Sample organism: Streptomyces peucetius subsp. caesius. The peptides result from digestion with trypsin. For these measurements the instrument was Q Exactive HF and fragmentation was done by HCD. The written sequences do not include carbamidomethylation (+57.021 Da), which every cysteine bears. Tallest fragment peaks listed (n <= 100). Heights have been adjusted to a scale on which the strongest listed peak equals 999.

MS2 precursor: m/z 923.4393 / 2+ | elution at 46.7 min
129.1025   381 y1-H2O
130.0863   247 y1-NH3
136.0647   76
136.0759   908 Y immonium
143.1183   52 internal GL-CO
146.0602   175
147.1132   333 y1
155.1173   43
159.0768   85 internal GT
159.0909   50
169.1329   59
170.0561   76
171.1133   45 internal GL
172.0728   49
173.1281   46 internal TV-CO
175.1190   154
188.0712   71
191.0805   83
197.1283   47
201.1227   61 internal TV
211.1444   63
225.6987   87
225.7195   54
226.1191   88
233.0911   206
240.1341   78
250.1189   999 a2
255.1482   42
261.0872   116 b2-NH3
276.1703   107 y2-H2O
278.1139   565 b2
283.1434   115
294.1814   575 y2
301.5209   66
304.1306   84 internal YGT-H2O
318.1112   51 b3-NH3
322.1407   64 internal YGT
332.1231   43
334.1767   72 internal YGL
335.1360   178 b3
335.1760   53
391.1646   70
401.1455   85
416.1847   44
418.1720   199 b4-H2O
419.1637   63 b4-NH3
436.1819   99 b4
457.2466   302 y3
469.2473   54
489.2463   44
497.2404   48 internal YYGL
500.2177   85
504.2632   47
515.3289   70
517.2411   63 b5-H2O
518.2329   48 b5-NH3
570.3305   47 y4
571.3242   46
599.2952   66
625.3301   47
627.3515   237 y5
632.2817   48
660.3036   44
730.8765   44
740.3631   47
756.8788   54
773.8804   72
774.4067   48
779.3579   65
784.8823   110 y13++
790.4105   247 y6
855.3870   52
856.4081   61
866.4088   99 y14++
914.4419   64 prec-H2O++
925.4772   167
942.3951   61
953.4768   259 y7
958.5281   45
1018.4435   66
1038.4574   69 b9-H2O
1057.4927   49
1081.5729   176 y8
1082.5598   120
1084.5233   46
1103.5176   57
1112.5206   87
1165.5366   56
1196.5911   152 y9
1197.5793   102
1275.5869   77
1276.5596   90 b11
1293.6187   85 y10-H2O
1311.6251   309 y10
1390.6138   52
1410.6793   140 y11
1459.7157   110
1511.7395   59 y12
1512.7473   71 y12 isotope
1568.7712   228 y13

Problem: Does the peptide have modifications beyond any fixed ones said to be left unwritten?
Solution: Nope.

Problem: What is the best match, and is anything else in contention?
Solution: NYGTVDDKYYGLYFK
Reliability: 99%